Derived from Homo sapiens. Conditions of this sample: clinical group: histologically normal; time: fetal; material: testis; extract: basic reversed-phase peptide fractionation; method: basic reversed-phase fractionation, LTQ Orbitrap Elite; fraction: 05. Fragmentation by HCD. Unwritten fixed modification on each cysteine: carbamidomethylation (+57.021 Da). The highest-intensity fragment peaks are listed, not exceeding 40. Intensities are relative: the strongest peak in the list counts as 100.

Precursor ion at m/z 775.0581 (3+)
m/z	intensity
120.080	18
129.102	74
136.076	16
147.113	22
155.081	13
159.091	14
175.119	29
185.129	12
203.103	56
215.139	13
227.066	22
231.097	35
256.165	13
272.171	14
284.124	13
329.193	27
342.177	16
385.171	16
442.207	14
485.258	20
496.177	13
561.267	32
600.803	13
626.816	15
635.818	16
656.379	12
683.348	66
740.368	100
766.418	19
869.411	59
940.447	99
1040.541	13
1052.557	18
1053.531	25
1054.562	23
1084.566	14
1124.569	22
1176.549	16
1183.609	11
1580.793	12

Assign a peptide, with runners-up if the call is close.
TEGPETKPVLM[Oxidation]ALAEGPGAEGPR
Certainty: 99%

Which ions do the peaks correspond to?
{"175.119": "y1", "272.171": "y2", "329.193": "y3", "683.348": "y7", "342.177": "y7++", "740.368": "y8", "869.411": "y9", "940.447": "y10", "1053.531": "y11", "1124.569": "y12", "231.097": "b2", "385.171": "b4", "1052.557": "b10", "635.818": "b12++", "626.816": "b12-H2O++", "203.103": "a2", "155.081": "int GP", "185.129": "int AL", "256.165": "int ALA", "284.124": "int EGP"}